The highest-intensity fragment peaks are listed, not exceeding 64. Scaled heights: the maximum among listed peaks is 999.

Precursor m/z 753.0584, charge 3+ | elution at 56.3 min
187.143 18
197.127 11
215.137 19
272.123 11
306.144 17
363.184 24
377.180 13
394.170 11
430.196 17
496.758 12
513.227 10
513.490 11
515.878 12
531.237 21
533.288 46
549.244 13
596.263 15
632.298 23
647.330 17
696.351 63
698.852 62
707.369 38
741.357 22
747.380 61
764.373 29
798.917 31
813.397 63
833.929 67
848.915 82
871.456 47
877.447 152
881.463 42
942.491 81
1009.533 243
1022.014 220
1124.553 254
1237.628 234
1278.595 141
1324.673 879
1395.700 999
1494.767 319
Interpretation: ITSTTSATVASLDQK[+57.0215]YGLSEK [strong]
Chemical formula: C96H161N25O37; Precursor mass error: +2.1 ppm; Explained intensity: 82%; Bond coverage: 13 of 20; Neutral mass: 2256.153 Da
What each peak is:
m/z 1395.700: y12+
m/z 1324.673: y11+
m/z 1494.767: y13+
m/z 1124.553: y9+
m/z 1009.533: y8+
m/z 1237.628: y10+
m/z 1022.014: y19++
m/z 877.447: y16++
m/z 833.929: y15++
m/z 696.351: y6+
m/z 747.380: p-NH3+++
m/z 533.288: y5+
m/z 881.463: y7+
m/z 363.184: y3+
m/z 215.137: b2+
m/z 187.143: a2+
m/z 496.758: y8-NH3++
m/z 197.127: b2-H2O+

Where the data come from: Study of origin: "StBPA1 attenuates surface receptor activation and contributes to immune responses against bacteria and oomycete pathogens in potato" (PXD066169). The biological source of the sample is Solanum tuberosum. Recorded for this sample: material: recombinant protein (GST-StBPA) in vitro kinase reaction; treatment: MBP-StBAK1 kinase domain. Cleaved with trypsin. MS/MS acquired on Q Exactive.